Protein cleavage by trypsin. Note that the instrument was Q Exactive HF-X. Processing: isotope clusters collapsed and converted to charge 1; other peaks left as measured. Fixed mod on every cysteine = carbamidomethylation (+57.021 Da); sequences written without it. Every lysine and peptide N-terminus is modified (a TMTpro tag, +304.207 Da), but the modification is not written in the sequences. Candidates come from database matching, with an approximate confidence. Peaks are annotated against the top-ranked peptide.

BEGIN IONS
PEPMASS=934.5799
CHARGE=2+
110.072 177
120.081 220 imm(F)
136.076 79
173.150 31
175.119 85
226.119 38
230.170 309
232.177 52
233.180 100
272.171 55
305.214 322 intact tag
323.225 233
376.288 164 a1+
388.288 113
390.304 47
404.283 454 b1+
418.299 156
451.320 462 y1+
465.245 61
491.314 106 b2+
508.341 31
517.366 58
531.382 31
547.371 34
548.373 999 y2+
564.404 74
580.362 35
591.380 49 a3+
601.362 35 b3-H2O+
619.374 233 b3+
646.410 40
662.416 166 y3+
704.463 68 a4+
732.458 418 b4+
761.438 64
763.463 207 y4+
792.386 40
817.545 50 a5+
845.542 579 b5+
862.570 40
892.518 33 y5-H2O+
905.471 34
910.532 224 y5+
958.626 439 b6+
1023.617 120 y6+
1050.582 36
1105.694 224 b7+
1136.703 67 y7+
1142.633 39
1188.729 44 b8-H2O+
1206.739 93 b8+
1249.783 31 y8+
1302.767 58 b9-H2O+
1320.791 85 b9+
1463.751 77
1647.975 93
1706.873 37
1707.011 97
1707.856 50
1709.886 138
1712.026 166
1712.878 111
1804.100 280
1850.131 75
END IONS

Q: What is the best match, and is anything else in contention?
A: VSQLLLFTNPK
Posterior probability: 99%

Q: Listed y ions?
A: y1, y2, y3, y4, y5, y6, y7 and y8.